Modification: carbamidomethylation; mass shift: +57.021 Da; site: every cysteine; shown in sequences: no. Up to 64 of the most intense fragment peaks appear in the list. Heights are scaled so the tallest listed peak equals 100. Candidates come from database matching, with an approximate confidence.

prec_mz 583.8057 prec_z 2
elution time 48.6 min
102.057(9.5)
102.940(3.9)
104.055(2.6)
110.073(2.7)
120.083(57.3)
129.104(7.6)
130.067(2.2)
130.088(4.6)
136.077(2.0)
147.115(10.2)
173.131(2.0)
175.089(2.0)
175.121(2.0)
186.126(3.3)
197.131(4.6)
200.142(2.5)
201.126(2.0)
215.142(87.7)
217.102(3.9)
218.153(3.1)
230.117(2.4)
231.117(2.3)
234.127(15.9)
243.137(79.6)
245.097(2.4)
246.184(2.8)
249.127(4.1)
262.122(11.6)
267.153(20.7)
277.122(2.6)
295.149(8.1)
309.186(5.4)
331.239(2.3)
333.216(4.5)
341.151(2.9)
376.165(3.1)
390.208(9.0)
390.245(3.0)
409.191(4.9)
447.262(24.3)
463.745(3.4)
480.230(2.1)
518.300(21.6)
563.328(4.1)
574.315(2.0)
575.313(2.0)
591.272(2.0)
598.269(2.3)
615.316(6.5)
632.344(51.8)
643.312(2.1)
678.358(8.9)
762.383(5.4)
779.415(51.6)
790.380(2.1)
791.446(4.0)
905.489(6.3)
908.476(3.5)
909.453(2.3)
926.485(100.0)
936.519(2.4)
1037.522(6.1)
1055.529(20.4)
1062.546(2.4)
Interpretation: NFNIN[Deamidated]TMLAK
Reliability: probable, 95%
PTMs: deamidation on N5 | Formula: C51H83N13O16S | Theoretical neutral mass: 1165.5801 Da | Precursor mass error: +14.3 ppm | Cleavages seen: 7 of 9
Identified fragments:
102.057(9.5) ?
102.940(3.9) ?
104.055(2.6) immonium M
110.073(2.7) ?
120.083(57.3) immonium F
129.104(7.6) y1-H2O
130.067(2.2) ?
130.088(4.6) y1-NH3
136.077(2.0) ?
147.115(10.2) y1
173.131(2.0) ?
175.089(2.0) ?
175.121(2.0) ?
186.126(3.3) ?
197.131(4.6) ?
200.142(2.5) y2-H2O
201.126(2.0) y2-NH3
215.142(87.7) ?
217.102(3.9) ?
218.153(3.1) y2
230.117(2.4) ?
231.117(2.3) ?
234.127(15.9) a2
243.137(79.6) ?
245.097(2.4) b2-NH3
246.184(2.8) ?
249.127(4.1) ?
262.122(11.6) b2
267.153(20.7) ?
277.122(2.6) ?
295.149(8.1) ?
309.186(5.4) ?
331.239(2.3) y3
333.216(4.5) ?
341.151(2.9) ?
376.165(3.1) b3
390.208(9.0) ?
390.245(3.0) ?
409.191(4.9) ?
447.262(24.3) ?
463.745(3.4) ?
480.230(2.1) ?
518.300(21.6) ?
563.328(4.1) y5
574.315(2.0) ?
575.313(2.0) ?
591.272(2.0) ?
598.269(2.3) ?
615.316(6.5) ?
632.344(51.8) ?
643.312(2.1) ?
678.358(8.9) y6
762.383(5.4) ?
779.415(51.6) ?
790.380(2.1) ?
791.446(4.0) y7
905.489(6.3) y8
908.476(3.5) ?
909.453(2.3) ?
926.485(100.0) ?
936.519(2.4) ?
1037.522(6.1) ?
1055.529(20.4) ?
1062.546(2.4) ?

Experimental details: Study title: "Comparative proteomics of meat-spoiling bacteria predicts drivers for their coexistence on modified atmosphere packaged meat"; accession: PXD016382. The sample: material: bacterial cells; medium: meat simulation medium; time: exponential growth phase. Digestion: trypsin. Instrument: Q Exactive HF-X, HCD.